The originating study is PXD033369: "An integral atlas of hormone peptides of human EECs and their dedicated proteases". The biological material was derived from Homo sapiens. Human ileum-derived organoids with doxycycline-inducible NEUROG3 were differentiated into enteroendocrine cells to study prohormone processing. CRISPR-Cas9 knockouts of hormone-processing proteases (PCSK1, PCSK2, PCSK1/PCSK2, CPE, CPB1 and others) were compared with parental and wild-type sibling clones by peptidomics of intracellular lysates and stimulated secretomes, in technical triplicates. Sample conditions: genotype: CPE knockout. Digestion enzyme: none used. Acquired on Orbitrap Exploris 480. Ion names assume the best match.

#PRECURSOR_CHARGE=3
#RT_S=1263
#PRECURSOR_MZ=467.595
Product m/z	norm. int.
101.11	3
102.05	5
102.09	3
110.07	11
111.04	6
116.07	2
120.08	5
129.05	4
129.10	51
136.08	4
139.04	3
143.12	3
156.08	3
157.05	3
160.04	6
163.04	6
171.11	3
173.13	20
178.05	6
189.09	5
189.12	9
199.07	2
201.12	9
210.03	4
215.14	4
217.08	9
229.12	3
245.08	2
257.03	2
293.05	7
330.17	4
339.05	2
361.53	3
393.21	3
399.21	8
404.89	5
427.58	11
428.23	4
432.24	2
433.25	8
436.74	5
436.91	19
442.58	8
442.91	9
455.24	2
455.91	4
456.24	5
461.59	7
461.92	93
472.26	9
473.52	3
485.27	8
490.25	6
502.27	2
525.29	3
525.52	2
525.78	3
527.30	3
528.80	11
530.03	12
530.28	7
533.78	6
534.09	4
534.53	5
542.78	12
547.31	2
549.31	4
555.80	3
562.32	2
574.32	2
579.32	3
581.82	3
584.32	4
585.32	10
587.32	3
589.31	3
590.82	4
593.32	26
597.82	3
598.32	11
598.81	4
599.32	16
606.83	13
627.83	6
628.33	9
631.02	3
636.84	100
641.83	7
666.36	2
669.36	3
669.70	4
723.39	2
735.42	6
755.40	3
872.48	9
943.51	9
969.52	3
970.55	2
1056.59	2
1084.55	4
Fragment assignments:
mz,ion
189.12,y2 +LG
432.24,y4 +KD
579.32,y5 +F
735.42,y6 +R
872.48,y7 +H
436.74,y7++
943.51,y8 +A
472.26,y8++
1056.59,y9 +I
528.80,y9++
593.32,y10++ +E
636.84,y11++ +S
666.36,b6
969.52,b8 +RF
485.27,b8++
549.31,b9++ +K
606.83,b10++ +D
171.11,y2-H2O
428.23,y7-NH3++
584.32,y10-H2O++
627.83,y11-H2O++
628.33,y11-NH3++
597.82,b10-H2O++
598.32,b10-NH3++
101.11,a1
461.59,precursor-H2O+++
461.92,precursor-NH3+++
189.09,int(SE-CO)
199.07,int(SE-H2O)
201.12,int(DL-CO)
217.08,int(SE)
229.12,int(DL)
330.17,int(SEI)
102.05,immonium E
110.07,immonium H
120.08,immonium F
Best candidate: KSEIAHRFKDLG
Est. probability: 0.99
Formula: C62H101N19O18
Share of listed intensity explained: 53%
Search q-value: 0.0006
Precursor neutral mass: 1399.763 Da
Stretches of unproven order: L11-G12